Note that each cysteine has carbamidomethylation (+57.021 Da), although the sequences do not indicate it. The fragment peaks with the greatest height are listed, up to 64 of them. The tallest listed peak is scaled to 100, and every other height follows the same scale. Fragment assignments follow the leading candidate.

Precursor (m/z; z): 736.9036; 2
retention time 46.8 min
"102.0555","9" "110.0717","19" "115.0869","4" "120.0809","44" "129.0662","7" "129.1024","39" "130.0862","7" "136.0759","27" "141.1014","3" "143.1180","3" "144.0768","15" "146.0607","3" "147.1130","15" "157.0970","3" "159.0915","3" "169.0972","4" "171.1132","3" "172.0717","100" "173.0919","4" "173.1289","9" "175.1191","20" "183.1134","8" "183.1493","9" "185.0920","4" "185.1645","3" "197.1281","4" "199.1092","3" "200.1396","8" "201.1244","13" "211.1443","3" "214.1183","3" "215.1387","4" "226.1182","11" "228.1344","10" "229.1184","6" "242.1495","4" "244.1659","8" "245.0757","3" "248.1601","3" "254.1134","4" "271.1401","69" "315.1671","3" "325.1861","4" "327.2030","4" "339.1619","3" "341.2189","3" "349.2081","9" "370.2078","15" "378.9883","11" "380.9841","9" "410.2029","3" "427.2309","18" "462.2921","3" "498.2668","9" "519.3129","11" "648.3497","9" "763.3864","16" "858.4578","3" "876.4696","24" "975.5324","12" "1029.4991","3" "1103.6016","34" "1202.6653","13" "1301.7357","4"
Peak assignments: 172.0717 (b1) | 271.1401 (b2) | 129.1024 (y1-18) | 1103.6016 (y11) | 876.4696 (y8) | 427.2309 (b4) | 763.3864 (y7) | 147.1130 (y1) | 370.2078 (b3) | 144.0768 (a1) | 1202.6653 (y12) | 201.1244 (internal-ID-28) | 975.5324 (y9) | 519.3129 (y5) | 228.1344 (internal-VGA) | 102.0555 (E immonium) | 349.2081 (y3) | 648.3497 (y6) | 498.2668 (b5) | 130.0862 (y1-17) | 129.0662 (internal-GA) | 229.1184 (internal-ID) | 215.1387 (internal-LT) | 254.1134 (b2-17) | 1301.7357 (y13) | 327.2030 (internal-VVGA) | 197.1281 (internal-LT-18) | 248.1601 (y2) | 410.2029 (b4-17) | 157.0970 (internal-VG) | 462.2921 (y4) | 171.1132 (internal-AV) | 341.2189 (internal-GAVI) | 245.0757 (internal-DE) | 858.4578 (y8-18) | 143.1180 (internal-AV-28)
Rank 1: (+43.01)-QVVGAVIDEGLTTK (90%)
Mods: carbamylation on the N-terminus
Molecular formula: C63H109N17O23
Calculated mass: 1471.7882 Da
Mass error: +3.0 ppm
Intensity explained: 68%
Backbone bonds with an ion: 13 of 13
Precursor neutral mass: 1471.793 Da
Order not shown by the fragments: none

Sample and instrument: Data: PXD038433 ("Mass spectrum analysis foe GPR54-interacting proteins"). The analysed material came from Mus musculus. Conditions of this sample: strain: RAW264.7; material: macrophage cell line whole-cell lysate; time: 20 minutes; extract: anti-Gpr54 immunoprecipitation, on-bead tryptic digest. Enzyme used for proteolysis: trypsin. The peptide ions were fragmented by HCD; the mass spectrometer was Q Exactive.